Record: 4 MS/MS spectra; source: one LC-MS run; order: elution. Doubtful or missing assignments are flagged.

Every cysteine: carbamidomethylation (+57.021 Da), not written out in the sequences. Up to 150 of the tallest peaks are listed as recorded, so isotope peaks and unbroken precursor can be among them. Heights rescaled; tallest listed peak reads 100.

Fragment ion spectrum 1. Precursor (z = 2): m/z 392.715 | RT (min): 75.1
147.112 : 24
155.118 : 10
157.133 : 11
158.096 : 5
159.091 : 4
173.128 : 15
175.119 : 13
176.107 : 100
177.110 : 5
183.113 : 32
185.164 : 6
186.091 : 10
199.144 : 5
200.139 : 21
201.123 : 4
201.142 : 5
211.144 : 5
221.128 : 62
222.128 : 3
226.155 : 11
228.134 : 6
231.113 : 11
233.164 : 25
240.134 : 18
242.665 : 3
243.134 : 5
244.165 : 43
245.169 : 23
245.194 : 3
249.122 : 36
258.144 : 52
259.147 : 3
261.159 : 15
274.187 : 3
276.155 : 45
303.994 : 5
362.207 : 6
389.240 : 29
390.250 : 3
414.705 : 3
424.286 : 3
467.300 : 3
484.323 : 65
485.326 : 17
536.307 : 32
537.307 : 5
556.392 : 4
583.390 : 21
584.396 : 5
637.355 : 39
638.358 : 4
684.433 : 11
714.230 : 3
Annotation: none
Top candidate: no reliable match

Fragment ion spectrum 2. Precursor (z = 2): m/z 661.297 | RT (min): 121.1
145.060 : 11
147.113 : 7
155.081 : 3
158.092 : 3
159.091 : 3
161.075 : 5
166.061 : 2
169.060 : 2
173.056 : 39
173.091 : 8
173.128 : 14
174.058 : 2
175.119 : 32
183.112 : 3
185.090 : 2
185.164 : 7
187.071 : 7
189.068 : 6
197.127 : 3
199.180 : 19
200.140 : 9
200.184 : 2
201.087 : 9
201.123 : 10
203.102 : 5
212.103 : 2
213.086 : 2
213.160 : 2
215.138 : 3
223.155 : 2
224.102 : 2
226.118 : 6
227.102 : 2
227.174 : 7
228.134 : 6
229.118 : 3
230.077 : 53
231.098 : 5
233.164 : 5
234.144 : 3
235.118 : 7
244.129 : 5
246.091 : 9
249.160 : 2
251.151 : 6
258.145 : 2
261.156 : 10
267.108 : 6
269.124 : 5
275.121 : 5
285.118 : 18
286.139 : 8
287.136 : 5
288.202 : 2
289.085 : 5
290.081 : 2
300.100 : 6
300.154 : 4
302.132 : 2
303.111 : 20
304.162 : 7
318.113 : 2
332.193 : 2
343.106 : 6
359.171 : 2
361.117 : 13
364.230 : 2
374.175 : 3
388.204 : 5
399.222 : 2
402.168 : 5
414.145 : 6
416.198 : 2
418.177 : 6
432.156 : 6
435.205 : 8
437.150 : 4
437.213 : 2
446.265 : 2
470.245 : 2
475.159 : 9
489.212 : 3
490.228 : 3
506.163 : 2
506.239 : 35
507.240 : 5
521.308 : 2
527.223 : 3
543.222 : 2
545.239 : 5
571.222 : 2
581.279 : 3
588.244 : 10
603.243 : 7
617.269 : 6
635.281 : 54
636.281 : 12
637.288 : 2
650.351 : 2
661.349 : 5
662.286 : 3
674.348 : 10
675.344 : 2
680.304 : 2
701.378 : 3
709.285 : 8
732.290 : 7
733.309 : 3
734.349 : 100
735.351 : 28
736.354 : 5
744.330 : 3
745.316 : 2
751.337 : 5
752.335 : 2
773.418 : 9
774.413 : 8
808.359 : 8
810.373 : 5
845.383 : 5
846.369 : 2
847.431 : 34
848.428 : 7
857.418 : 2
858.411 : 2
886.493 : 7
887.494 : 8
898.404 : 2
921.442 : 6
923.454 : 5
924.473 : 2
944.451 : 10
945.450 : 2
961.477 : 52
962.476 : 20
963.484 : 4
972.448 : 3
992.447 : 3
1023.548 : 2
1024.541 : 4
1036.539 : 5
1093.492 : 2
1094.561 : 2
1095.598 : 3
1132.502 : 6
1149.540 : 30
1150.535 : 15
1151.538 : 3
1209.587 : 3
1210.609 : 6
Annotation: none
Top candidate: not identified

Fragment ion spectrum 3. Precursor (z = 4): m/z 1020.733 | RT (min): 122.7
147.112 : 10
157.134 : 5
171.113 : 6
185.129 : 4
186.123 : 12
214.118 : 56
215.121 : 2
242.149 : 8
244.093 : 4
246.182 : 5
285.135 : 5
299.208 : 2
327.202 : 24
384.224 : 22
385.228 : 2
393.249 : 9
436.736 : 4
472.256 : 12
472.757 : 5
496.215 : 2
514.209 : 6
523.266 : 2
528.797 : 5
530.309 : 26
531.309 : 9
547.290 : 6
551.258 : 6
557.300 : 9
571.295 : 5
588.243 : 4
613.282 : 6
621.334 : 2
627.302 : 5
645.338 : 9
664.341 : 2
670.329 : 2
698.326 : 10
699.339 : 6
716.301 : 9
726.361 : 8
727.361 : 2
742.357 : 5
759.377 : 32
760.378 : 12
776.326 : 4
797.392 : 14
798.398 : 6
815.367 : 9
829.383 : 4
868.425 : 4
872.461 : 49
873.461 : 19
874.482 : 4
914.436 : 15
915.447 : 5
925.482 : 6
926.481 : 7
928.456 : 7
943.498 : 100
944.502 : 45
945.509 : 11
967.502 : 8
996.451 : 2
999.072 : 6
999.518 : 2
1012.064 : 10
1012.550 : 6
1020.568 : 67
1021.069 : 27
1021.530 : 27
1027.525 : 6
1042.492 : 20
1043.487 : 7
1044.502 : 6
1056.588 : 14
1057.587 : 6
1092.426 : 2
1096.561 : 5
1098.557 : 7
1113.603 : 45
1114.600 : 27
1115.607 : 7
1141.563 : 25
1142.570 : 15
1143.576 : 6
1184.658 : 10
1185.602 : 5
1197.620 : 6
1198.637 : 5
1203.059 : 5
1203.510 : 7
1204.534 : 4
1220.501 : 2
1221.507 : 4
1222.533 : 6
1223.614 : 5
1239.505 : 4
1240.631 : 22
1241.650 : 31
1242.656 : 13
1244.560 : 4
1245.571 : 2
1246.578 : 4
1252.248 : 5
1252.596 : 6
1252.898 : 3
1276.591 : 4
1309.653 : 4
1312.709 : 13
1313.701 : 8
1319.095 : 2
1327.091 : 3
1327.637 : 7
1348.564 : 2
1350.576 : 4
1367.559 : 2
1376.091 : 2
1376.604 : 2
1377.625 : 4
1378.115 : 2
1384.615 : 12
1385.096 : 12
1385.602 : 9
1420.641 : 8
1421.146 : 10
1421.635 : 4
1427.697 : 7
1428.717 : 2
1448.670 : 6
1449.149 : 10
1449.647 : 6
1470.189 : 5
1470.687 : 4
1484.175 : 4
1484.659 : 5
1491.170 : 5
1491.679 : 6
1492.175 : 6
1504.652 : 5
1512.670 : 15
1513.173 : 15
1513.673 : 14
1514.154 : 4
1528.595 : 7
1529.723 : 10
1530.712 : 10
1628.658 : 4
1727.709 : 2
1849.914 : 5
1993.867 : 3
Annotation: none
Top candidate: unassigned

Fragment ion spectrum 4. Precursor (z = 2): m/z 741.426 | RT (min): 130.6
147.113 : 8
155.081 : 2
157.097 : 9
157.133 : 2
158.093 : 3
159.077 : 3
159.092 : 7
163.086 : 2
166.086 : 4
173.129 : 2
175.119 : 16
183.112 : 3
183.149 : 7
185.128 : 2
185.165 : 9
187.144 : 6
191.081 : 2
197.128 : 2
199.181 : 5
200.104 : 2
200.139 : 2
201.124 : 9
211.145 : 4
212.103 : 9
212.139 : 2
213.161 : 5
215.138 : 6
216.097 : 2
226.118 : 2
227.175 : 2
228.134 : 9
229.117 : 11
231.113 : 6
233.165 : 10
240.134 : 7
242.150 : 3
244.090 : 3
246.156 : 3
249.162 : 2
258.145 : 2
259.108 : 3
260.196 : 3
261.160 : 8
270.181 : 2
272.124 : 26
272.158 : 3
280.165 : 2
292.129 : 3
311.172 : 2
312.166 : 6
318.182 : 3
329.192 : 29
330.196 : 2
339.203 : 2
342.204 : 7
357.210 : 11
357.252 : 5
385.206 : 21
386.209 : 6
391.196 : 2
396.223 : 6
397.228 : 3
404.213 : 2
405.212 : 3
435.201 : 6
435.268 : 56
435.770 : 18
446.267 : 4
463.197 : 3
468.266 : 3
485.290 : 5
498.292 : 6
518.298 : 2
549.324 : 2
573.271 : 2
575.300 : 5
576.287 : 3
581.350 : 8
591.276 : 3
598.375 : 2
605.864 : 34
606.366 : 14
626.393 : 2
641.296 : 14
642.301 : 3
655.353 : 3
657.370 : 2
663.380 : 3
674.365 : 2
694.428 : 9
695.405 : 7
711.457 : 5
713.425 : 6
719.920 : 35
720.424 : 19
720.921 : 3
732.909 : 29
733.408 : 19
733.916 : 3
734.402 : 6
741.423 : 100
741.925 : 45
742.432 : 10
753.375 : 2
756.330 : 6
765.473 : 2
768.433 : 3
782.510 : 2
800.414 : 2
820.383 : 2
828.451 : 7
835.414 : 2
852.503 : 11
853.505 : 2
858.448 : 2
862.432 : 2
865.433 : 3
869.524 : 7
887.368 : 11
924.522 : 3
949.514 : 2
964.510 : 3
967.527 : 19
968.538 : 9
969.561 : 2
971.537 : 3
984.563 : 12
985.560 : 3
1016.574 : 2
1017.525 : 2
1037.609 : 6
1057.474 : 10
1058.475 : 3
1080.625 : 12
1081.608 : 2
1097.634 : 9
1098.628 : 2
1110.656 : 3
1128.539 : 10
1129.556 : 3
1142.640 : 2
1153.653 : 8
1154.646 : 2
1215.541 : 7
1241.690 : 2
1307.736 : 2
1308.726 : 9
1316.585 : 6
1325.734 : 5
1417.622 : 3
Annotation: none
Top candidate: none found

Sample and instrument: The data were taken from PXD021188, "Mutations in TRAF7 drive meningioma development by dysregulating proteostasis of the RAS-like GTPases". The sample under study is from Homo sapiens. The study asks how loss of the E3 ubiquitin ligase TRAF7, mutated in meningioma, rewires the proteome of primary meningeal cells. These shotgun proteome runs likely compare TRAF7 knockdown (shTRAF7) with GFP control knockdown (shGFP), in triplicate. Sample details: material: primary meningeal cells; extract: tryptic digest, total proteome. The peptides result from digestion with trypsin. The peptides were measured on Q Exactive HF.